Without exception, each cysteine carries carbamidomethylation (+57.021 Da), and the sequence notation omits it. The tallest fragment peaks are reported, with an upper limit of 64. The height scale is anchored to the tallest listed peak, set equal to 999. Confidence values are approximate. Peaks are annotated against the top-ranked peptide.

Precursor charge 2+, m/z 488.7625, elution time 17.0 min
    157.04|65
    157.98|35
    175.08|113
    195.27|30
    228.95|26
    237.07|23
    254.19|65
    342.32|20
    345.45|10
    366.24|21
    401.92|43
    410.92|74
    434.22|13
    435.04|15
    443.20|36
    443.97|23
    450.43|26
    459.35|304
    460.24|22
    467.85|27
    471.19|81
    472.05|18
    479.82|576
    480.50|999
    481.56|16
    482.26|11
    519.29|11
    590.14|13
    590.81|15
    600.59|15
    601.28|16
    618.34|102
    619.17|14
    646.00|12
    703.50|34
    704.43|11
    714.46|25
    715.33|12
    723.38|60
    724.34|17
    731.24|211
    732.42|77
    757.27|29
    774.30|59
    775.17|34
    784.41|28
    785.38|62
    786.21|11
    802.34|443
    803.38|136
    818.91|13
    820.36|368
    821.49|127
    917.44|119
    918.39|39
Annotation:
y1 +R: 175.08
y6: 723.38
y7 +P: 820.36
y7²⁺: 410.92
b2 +RP: 254.19
b4 +GC: 471.19
b5 +F: 618.34
b6 +L: 731.24
b7 +A: 802.34
y1-H2O: 157.04
b2-NH3: 237.07
b6-NH3: 714.46
b7-H2O: 784.41
b7-NH3: 785.38
a4: 443.20
parent-H2O²⁺: 479.82
b4 13C: 472.05
b5 13C: 619.17
b6-NH3 13C: 715.33
y6 13C: 724.34
b6 13C: 732.42
b7-NH3 13C: 786.21
y7 13C: 821.49
Matches:
#1 RPGCFLAR, 99%
Modifications: only the fixed ones
Formula: C42H69N15O10S
Precursor mass error: +3.3 ppm
Matched intensity: 54%
From protein: Phosphoenolpyruvate carboxykinase [GTP] (pckG, B2URF0)
Residues: 55-62
Protein's organism: Akkermansia muciniphila
Measured neutral mass: 975.510 Da
Order not shown by the fragments: G3-C4

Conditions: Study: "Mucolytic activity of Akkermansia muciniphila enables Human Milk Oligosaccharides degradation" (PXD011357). Sampled organism(s): Akkermansia muciniphila ATCC BAA-835. The study asks whether Akkermansia muciniphila can grow on human milk and degrade human milk oligosaccharides using its mucin-degrading enzymes. Label-free proteomics compared cells grown in basal medium with purified mucin (15 h) against cells grown with 10% human milk (48 h), with 4 biological replicates each and each gel lane cut into three slices. Proteolysis: trypsin. Instrument: LTQ Orbitrap; fragmentation: CID. Fragment tolerance: 0.5 m/z.